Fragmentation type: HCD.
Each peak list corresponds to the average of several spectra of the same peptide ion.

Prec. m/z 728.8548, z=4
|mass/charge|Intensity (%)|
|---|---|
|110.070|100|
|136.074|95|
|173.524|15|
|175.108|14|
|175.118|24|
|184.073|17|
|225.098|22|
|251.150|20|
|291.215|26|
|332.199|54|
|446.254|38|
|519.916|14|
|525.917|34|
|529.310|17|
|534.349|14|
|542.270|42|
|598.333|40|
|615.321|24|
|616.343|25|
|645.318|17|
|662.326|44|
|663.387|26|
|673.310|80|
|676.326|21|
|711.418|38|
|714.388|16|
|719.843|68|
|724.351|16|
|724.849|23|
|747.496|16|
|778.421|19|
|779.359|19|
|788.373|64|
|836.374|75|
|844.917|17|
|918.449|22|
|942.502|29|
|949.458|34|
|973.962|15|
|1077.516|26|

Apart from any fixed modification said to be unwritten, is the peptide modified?
Yes. Modification list: an iTRAQ 4-plex tag on the N-terminus and an iTRAQ 4-plex tag on K21.

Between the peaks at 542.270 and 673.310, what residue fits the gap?
The gap equals 131.040 and corresponds to methionine (M), which has a residue mass of 131.040.

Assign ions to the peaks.
y1 at 175.118, y3 at 534.349, y4 at 663.387, y4²⁺ at 332.199, y5 at 778.421, y6²⁺ at 446.254, y10²⁺ at 676.326, y11²⁺ at 719.843, y12²⁺ at 788.373, y12³⁺ at 525.917, y13²⁺ at 844.917, y14²⁺ at 918.449, b4 at 542.270, b5 at 673.310, b6 at 836.374, b7 at 949.458, b8 at 1077.516, y15-NH3²⁺ at 973.962, a5 at 645.318, precursor-H2O⁴⁺ at 724.351, internal HS at 225.098, internal LH at 251.150, imm H at 110.070, imm Y at 136.074

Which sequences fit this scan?
[+144.1021]-EGPNMYIQFLHSSEEDIDESK[+144.1021]R [99%]

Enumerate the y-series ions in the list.
y1, y3, y4, y5, y6, y10, y11, y12, y13 and y14.

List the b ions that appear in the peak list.
b4, b5, b6, b7 and b8.

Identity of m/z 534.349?
For m/z 534.349, the assignment is y3: the last 3 residues (SKR), charge 1+.